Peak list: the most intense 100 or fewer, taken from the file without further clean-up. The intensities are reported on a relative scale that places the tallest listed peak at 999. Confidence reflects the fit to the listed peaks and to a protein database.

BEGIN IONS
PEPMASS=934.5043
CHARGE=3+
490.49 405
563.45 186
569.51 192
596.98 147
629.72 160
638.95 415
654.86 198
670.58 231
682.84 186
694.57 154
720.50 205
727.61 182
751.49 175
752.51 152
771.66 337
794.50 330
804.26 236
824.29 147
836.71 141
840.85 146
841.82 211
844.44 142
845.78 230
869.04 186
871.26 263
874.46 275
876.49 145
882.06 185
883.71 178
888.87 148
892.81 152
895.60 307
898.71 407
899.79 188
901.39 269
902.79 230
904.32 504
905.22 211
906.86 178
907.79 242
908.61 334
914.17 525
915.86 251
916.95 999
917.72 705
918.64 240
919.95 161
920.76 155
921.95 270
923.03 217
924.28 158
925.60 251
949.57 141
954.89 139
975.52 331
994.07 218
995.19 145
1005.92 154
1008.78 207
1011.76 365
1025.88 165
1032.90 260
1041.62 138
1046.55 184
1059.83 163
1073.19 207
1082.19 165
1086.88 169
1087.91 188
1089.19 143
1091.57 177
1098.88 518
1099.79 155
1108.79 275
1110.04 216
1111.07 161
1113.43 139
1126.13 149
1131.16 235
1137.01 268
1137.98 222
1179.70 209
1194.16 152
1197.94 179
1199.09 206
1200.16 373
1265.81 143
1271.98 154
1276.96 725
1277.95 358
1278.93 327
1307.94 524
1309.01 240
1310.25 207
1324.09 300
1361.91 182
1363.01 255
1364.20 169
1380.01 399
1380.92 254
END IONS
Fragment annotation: y7 = 751.49, y8 = 898.71, y9 = 1011.76, y10 = 1108.79, y11 = 1179.70, y12 = 1276.96, b9 = 892.81, b15 = 1363.01, y8 iso1 = 899.79, y12 iso1 = 1277.95, b15 iso1 = 1364.20
Candidates, best first:
1. GQPGVIINLASAAGLYPAPLM[+15.9949]PIYSGSK	probable
Formula: C128H205N31O37S
Precursor mass error: +2.8 ppm
Explained intensity: 13%
Backbone bonds with an ion: 8 of 27
Precursor neutral mass: 2800.491 Da

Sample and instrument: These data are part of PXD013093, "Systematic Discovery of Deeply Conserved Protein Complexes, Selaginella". Taxon: Selaginella moellendorffii. Sample details: run type: fraction series; material: green tissue; extract: native protein extract, size exclusion chromatography; fraction: SEC fraction 12. For digestion, trypsin was used. Acquired on Orbitrap Fusion Lumos. Expect fragment mass errors of up to 0.5 m/z.